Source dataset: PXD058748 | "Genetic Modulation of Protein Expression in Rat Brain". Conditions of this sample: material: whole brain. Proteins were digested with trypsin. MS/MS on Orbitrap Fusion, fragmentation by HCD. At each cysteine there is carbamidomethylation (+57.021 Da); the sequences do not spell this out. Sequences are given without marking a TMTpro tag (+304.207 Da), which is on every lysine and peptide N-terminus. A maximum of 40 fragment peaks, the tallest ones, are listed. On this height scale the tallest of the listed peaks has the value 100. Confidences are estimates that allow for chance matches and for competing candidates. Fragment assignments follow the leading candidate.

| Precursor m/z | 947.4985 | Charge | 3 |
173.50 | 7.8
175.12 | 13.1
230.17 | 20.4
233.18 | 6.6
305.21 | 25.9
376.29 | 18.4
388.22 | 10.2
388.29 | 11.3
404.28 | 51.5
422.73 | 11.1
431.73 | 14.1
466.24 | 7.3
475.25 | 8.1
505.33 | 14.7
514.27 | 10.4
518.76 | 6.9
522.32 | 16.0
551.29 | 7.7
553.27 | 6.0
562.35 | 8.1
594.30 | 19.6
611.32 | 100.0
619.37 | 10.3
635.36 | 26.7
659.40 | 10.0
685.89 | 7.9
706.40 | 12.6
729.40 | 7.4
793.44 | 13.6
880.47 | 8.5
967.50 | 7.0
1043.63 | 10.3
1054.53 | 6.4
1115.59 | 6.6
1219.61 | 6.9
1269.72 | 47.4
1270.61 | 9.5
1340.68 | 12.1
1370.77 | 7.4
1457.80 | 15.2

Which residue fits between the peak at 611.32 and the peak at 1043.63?
The step is 432.31; lysine (K) with a TMTpro tag has residue mass 432.30 and matches it.

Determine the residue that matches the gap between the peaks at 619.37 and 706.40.
Peak-to-peak difference 87.03; matches serine (S), residue mass 87.03.

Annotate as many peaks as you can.
611.32 (y5) | 404.28 (b1) | 1269.72 (y8) | 635.36 (y8(2+)) | 305.21 (cleaved tag) | 594.30 (y5-NH3) | 376.29 (a1) | 522.32 (y6(2+)) | 1457.80 (y10) | 505.33 (b2) | 793.44 (b6) | 175.12 (y1) | 706.40 (b5) | 514.27 (y4) | 619.37 (b4) | 1043.63 (y6) | 659.40 (int PEK) | 1270.61 (b11) | 880.47 (b7) | 562.35 (b3) | 685.89 (y9(2+)) | 1370.77 (y9) | 729.40 (y10(2+)) | 967.50 (b8) | 1115.59 (b17(2+)) | 1054.53 (b9)

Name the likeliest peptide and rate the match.
VTGGSSSSSSELSTPEKPPNQR 99%